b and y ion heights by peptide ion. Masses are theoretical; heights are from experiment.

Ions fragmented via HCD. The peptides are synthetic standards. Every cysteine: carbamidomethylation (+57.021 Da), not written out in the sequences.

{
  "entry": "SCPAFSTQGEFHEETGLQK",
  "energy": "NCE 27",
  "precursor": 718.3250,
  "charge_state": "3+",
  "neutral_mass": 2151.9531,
  "msms": {"147.113": [0.02, "y1"], "248.070": [0.35, "b2"], "275.171": [0.03, "y2"], "345.123": [0.01, "b3"], "388.255": [0.01, "y3"], "416.160": [0.03, "b4"], "445.277": [0.02, "y4"], "471.238": [0.01, "y8++"], "544.772": [0.02, "y9++"], "546.325": [0.03, "y5"], "563.228": [0.01, "b5"], "637.804": [0.03, "y11++"], "675.367": [0.02, "y6"], "701.833": [0.02, "y12++"], "751.308": [0.01, "b7"], "752.357": [0.05, "y13++"], "795.873": [0.15, "y14++"], "804.410": [0.03, "y7"], "869.408": [0.27, "y15++"], "904.926": [0.11, "y16++"], "941.469": [0.03, "y8"], "953.453": [1.00, "y17++"], "1088.537": [0.03, "y9"], "1217.580": [0.01, "y10"], "1274.601": [0.04, "y11"], "1402.660": [0.01, "y12"], "1503.707": [0.01, "y13"], "1590.740": [0.01, "y14"]}
}

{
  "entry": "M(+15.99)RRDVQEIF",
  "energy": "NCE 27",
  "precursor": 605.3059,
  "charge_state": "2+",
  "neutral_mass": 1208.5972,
  "msms": {"166.086": [0.17, "y1"], "279.170": [0.14, "y2"], "288.140": [0.18, "b4++"], "337.674": [0.06, "b5++"], "401.703": [0.12, "b6++"], "408.213": [0.03, "y3"], "460.245": [0.03, "b3"], "466.224": [1.00, "b7++"], "522.766": [0.89, "b8++"], "536.271": [0.05, "y4"], "575.272": [0.22, "b4"], "635.340": [0.06, "y5"], "674.340": [0.04, "b5"], "906.468": [0.05, "y7"]}
}

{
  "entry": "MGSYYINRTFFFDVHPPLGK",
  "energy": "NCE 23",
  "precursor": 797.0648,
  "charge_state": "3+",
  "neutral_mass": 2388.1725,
  "msms": {"147.113": [0.13, "y1"], "204.134": [0.11, "y2"], "276.101": [0.11, "b3"], "374.229": [0.26, "y7++"], "505.277": [0.12, "y9++"], "511.324": [1.00, "y5"], "578.811": [0.08, "y10++"], "648.383": [0.13, "y6"], "690.824": [0.14, "b11++"], "821.872": [0.11, "b13++"], "837.941": [0.33, "y14++"], "894.483": [0.40, "y15++"], "939.935": [0.82, "b15++"], "976.015": [0.71, "y16++"], "1009.547": [0.33, "y9"], "1057.547": [0.12, "y17++"], "1101.062": [0.27, "y18++"], "1122.041": [0.12, "b19++"], "1129.573": [0.52, "y19++"]}
}

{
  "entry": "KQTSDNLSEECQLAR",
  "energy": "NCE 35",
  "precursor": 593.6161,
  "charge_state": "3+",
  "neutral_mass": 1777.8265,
  "msms": {"175.119": [0.49, "y1"], "246.156": [0.47, "y2"], "257.161": [0.07, "b2"], "324.168": [0.10, "y5++"], "337.659": [0.05, "b6++"], "358.208": [0.05, "b3"], "359.240": [0.37, "y3"], "437.717": [0.04, "b8++"], "487.299": [0.36, "y4"], "560.267": [0.23, "b5"], "647.329": [0.88, "y5"], "674.310": [1.00, "b6"], "776.372": [0.99, "y6"], "787.394": [0.27, "b7"], "874.427": [0.08, "b8"], "905.415": [0.79, "y7"], "992.447": [0.76, "y8"], "1003.469": [0.10, "b9"], "1105.531": [0.03, "y9"], "1132.512": [0.05, "b10"]}
}

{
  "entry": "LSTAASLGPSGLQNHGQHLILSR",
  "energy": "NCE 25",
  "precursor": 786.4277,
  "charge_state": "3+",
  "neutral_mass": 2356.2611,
  "msms": {"175.119": [0.01, "y1"], "201.123": [0.05, "b2"], "262.151": [0.02, "y2"], "302.171": [0.03, "b3"], "369.735": [0.01, "y6++"], "373.208": [0.05, "b4"], "375.235": [0.03, "y3"], "444.245": [0.08, "b5"], "462.275": [0.01, "y8++"], "488.319": [0.02, "y4"], "530.804": [0.01, "y9++"], "531.277": [0.05, "b6"], "587.826": [0.01, "y10++"], "601.403": [0.01, "y5"], "644.361": [0.03, "b7"], "651.855": [0.01, "y11++"], "701.383": [0.03, "b8"], "708.397": [0.02, "y12++"], "736.908": [0.03, "y13++"], "738.462": [0.01, "y6"], "746.381": [0.01, "b16++"], "780.424": [0.08, "y14++"], "828.950": [0.49, "y15++"], "857.461": [1.00, "y16++"], "866.521": [0.01, "y7"], "914.003": [0.23, "y17++"], "923.542": [0.02, "y8"], "957.519": [0.38, "y18++"], "993.037": [0.21, "y19++"], "1028.556": [0.07, "y20++"], "1060.601": [0.01, "y9"], "1079.080": [0.05, "y21++"], "1122.596": [0.02, "y22++"], "1174.644": [0.01, "y10"], "1302.703": [0.01, "y11"]}
}

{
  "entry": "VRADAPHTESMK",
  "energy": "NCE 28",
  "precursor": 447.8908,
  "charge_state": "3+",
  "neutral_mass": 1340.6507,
  "msms": {"147.113": [0.63, "y1"], "365.185": [0.12, "y3"], "366.671": [0.15, "y6++"], "374.198": [0.29, "b7++"], "424.722": [0.26, "b8++"], "442.241": [1.00, "b4"], "450.716": [0.19, "y8++"], "489.244": [0.38, "b9++"], "513.278": [0.65, "b5"], "532.760": [0.74, "b10++"], "595.276": [0.49, "y5"], "598.280": [0.14, "b11++"], "610.331": [0.19, "b6"], "732.334": [0.25, "y6"]}
}

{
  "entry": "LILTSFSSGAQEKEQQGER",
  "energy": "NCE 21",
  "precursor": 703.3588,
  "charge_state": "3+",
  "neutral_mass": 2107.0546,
  "msms": {"175.119": [0.01, "y1"], "227.175": [0.46, "b2"], "340.259": [0.12, "b3"], "361.183": [0.01, "y3"], "441.307": [0.05, "b4"], "528.339": [0.02, "b5"], "601.792": [0.01, "y10++"], "630.302": [0.04, "y11++"], "673.818": [0.08, "y12++"], "717.334": [0.16, "y13++"], "790.869": [0.18, "y14++"], "834.385": [0.31, "y15++"], "884.908": [0.50, "y16++"], "941.451": [1.00, "y17++"], "997.993": [0.04, "y18++"]}
}

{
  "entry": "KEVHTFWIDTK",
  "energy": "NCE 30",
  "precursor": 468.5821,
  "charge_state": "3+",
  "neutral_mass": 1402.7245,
  "msms": {"147.113": [0.24, "y1"], "238.639": [0.01, "y4++"], "247.640": [0.07, "b4++"], "248.160": [1.00, "y2"], "258.145": [0.02, "b2"], "298.164": [0.07, "b5++"], "331.679": [0.01, "y5++"], "357.213": [0.04, "b3"], "363.187": [0.20, "y3"], "371.698": [0.04, "b6++"], "405.213": [0.02, "y6++"], "455.737": [0.03, "y7++"], "464.737": [0.13, "b7++"], "476.271": [0.19, "y4"], "494.272": [0.17, "b4"], "521.279": [0.03, "b8++"], "524.267": [0.05, "y8++"], "573.801": [0.01, "y9++"], "578.793": [0.09, "b9++"], "595.320": [0.05, "b5"], "629.317": [0.08, "b10++"], "638.322": [0.04, "y10++"], "662.351": [0.33, "y5"], "742.388": [0.10, "b6"], "809.419": [0.12, "y6"], "910.467": [0.09, "y7"], "928.468": [0.07, "b7"], "1041.552": [0.01, "b8"], "1047.526": [0.01, "y8"]}
}

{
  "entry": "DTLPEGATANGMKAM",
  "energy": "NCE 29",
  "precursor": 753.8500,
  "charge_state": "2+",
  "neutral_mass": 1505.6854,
  "msms": {"150.058": [0.05, "y1"], "217.082": [0.21, "b2"], "221.095": [0.06, "y2"], "330.166": [0.04, "b3"], "349.190": [0.09, "y3"], "537.252": [0.04, "y5"], "589.271": [1.00, "y12++"], "645.813": [0.13, "y13++"], "651.295": [0.07, "y6"], "823.380": [0.09, "y8"], "894.417": [0.06, "y9"], "951.439": [0.19, "y10"], "1080.481": [0.07, "y11"], "1177.534": [0.50, "y12"]}
}

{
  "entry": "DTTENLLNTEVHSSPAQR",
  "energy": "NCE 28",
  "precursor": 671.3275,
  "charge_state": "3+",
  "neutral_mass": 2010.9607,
  "msms": {"175.119": [0.18, "y1"], "217.082": [0.20, "b2"], "391.699": [0.08, "y7++"], "441.233": [0.06, "y8++"], "471.267": [0.11, "y4"], "556.278": [0.25, "y10++"], "558.299": [0.15, "y5"], "613.300": [0.47, "y11++"], "645.331": [0.31, "y6"], "669.842": [1.00, "y12++"], "674.299": [0.10, "b6"], "726.384": [0.50, "y13++"], "782.390": [0.30, "y7"], "783.405": [0.81, "y14++"], "847.926": [0.37, "y15++"], "881.459": [0.13, "y8"], "898.450": [0.39, "y16++"]}
}